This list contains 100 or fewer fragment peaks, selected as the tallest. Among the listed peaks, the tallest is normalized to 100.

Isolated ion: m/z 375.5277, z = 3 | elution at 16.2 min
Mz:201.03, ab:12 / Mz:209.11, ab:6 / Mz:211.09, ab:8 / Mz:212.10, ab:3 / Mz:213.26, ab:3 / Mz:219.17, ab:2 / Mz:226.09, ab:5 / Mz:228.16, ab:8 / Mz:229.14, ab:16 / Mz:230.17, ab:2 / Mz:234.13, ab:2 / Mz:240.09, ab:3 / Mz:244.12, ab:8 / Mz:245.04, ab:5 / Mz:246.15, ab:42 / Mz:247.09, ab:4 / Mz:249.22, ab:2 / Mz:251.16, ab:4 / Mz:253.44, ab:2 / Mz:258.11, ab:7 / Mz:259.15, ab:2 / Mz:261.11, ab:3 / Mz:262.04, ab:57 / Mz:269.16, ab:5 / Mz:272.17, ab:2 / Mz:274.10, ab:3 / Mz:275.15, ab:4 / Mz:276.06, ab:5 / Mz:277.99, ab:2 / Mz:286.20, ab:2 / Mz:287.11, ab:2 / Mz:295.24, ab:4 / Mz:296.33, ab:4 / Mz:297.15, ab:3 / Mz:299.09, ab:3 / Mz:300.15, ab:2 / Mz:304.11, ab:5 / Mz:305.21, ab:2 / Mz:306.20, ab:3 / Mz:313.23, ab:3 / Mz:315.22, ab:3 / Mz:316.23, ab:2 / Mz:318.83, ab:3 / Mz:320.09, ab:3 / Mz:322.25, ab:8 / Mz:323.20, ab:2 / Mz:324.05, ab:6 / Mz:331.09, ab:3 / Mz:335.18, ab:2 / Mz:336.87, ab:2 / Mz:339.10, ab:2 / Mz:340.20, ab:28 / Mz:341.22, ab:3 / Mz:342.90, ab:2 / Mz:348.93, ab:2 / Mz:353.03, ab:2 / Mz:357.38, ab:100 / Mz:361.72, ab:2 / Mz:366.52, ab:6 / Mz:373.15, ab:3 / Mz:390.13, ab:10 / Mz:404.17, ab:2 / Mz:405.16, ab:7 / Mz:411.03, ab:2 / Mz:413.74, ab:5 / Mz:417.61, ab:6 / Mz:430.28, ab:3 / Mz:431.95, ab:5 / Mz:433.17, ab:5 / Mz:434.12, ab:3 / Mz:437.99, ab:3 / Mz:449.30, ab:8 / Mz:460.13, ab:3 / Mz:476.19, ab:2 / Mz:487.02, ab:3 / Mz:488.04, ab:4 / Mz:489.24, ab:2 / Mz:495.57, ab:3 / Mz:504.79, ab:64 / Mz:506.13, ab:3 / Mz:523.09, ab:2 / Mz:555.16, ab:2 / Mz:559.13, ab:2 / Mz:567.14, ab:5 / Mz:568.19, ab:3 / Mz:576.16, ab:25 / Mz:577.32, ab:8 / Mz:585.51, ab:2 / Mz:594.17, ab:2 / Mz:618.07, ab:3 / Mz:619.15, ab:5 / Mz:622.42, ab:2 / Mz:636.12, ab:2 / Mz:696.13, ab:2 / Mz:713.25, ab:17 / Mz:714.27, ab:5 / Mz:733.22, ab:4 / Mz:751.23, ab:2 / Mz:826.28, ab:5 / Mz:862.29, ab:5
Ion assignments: 276.06 = y2 +EK, 390.13 = y3 +N, 576.16 = y5 +AD, 713.25 = y6 +H, 357.38 = y6^2, 826.28 = y7 +I, 449.30 = y8^2 +A, 228.16 = b2 +VQ, 299.09 = b3 +A, 258.11 = y2-H2O, 211.09 = b2-NH3, 577.32 = y5 isotope, 714.27 = y6 isotope
Peptide call: VQAIHADNEK (99%)
Mods: none; Error: -0.8 ppm; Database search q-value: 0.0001; Source protein: Putative ATP-binding protein YdiF (ydiF, O05519); Order not shown by the fragments: V1-Q2, A6-D7, E9-K10

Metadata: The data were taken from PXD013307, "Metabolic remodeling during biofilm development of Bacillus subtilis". Source species: Bacillus subtilis subsp. subtilis NCIB 3610 = ATCC 6051 = DSM 10. Sample details: strain: NCIB 3610; material: pellicle biofilm cells; time: 32 h. Digestion of the proteins employed trypsin. The fragmentation method was HCD. Expect fragment mass errors of up to 0.5 m/z.